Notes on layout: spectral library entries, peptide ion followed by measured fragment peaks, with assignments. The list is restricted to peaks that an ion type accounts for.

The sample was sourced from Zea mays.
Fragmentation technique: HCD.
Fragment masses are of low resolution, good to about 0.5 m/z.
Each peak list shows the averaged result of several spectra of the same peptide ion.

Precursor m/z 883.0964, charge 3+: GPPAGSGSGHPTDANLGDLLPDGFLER
286.18,363 y2-H2O; 295.26,333 a4; 323.25,541 b4; 380.25,244 b5;
400.29,266 y3-NH3; 417.37,1362 y3; 564.44,280 y4; 621.45,4443 y5;
622.43,1243 y5 iso1; 651.40,1142 b9-NH3; 736.48,639 y6; 805.43,723 b10;
806.44,287 b10 iso1; 816.52,482 y7-NH3; 833.54,10000 y7; 834.52,4080 y7 iso1;
851.73,798 b19++; 946.59,1956 y8; 947.55,964 y8 iso1; 1059.67,1440 y9;
1060.64,723 y9 iso1; 1118.57,287 b13; 1174.69,699 y10; 1175.70,340 y10 iso1;
1198.87,561 y24++; 1231.70,1923 y11; 1232.71,1223 y11 iso1; 1247.46,2798 y25++;
1303.66,325 b15; 1344.80,388 y12; 1458.92,267 y13; 1529.88,463 y14;
1530.92,263 y14 iso1; 1842.95,677 y17; 1843.96,551 y17 iso1
Posterior probability: 99%